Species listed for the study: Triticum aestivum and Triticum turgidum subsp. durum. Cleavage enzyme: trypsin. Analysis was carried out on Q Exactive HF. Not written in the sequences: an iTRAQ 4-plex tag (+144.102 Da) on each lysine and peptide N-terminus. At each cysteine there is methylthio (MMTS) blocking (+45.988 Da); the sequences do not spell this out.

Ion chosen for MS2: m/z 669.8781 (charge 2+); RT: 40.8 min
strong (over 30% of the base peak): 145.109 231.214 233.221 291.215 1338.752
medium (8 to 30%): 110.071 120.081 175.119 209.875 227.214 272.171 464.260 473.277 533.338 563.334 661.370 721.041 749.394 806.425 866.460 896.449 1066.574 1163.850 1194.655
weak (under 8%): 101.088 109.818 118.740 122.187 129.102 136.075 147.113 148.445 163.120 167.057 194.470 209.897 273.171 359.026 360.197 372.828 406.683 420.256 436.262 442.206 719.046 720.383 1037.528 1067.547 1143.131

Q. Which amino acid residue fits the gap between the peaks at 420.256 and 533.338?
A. Gap of 113.082 observed, consistent with residue mass 113.084 for leucine or isoleucine (L/I).

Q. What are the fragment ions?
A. y(1) (291.215), y(2) (420.256), y(3) (533.338), y(6) (866.460), y(8) (1066.574), b(1) (273.171), b(2) (360.197), b(3) (473.277), b(6) (806.425), prec-17^2 (661.370), prec (1338.752), immonium F (120.081), intact tag (145.109)

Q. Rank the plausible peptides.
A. QSIFADIEK, secure

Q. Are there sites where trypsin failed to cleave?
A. None were missed.

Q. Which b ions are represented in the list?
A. b1, b2, b3 and b6.

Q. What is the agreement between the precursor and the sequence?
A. The deviation from the calculated m/z of 669.8790 is -1.3 ppm.